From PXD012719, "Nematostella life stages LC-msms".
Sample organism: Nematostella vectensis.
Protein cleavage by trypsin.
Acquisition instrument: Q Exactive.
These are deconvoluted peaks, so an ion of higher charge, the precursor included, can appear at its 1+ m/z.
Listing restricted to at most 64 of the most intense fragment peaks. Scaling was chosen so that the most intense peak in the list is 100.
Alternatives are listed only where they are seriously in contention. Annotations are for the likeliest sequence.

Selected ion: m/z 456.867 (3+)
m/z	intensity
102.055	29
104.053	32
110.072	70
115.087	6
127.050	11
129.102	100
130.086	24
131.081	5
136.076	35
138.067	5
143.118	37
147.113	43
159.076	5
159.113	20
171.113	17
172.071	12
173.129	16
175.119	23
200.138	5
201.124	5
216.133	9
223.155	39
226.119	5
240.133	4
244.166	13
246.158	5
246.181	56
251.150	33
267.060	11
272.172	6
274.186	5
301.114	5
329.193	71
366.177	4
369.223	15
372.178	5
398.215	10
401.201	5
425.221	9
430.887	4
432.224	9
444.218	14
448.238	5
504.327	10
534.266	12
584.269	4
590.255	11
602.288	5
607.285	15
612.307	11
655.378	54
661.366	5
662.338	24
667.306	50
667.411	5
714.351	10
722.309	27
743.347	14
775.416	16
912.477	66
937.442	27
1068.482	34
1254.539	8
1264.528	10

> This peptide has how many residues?
12 residues in total.

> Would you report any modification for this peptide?
No modifications to list.

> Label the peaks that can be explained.
y1 = 175.119 | y2 = 272.172 | y3 = 329.193 | y4 = 444.218 | y5 = 607.285 | y6 = 722.309 | y8 = 937.442 | y9 = 1068.482 | y11 = 1254.539 | b2 = 172.071 | b3 = 301.114 | y5-NH3 = 590.255 | E immonium = 102.055 | M immonium = 104.053 | Y immonium = 136.076

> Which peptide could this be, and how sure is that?
NGEMSKDYDGPR
Estimated confidence: 99%